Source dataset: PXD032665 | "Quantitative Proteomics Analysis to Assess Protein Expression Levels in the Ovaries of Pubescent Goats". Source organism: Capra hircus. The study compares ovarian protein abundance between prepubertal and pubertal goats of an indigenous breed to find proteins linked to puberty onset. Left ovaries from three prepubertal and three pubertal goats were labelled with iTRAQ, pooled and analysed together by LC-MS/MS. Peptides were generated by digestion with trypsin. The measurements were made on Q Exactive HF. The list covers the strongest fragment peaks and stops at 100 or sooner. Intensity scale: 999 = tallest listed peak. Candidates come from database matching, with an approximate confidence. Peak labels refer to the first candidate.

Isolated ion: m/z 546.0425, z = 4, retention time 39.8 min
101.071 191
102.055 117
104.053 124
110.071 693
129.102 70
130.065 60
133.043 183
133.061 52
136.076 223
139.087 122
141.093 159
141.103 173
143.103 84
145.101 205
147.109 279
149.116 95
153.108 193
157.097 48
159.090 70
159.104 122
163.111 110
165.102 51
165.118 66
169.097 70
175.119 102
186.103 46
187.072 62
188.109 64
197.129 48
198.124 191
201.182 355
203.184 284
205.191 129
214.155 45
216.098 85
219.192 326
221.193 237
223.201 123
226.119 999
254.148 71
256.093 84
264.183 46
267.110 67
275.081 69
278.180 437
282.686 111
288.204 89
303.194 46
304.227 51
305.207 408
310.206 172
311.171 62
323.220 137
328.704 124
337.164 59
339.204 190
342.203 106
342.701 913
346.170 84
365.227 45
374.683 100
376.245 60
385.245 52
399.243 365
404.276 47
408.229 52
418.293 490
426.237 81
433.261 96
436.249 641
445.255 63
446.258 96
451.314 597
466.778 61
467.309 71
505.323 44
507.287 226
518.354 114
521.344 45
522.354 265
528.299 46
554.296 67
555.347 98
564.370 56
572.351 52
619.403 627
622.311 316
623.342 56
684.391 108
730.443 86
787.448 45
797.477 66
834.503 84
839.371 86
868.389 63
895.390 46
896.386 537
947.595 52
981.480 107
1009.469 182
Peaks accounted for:
ion	m/z
y1	451.314
y2	522.354
y3	619.403
y3++	310.206
y5	834.503
y6	947.595
b1	436.249
b2	507.287
b3	622.311
b5	839.371
b6	896.386
b7	1009.469
y2-NH3	505.323
y4-NH3	730.443
a6	868.389
a7	981.480
int C[Carbamidomethyl]GG	275.081
int LPQ	339.204
imm Q	101.071
imm M	104.053
imm C(cam)	133.043
Peptide: [iTRAQ8plex]-MADC[Carbamidomethyl]GGLPQISQPAK[iTRAQ8plex]
Match confidence: 99%
Runners-up: nothing close
Modifications: an iTRAQ 8-plex tag on the N-terminus, carbamidomethylation on C4 and an iTRAQ 8-plex tag on K15 | Chemical formula: C79[13C]14H157N25[15N]2O28S2 | Theoretical neutral mass: 2180.1543 Da | Matched intensity: 30% | Protein: N-myc downstream regulated 1 (NDRG1, A0A452ET94) | Observed mass: 2180.141 Da | Stretches of unproven order: C4-G5, P8-Q9, S11-Q12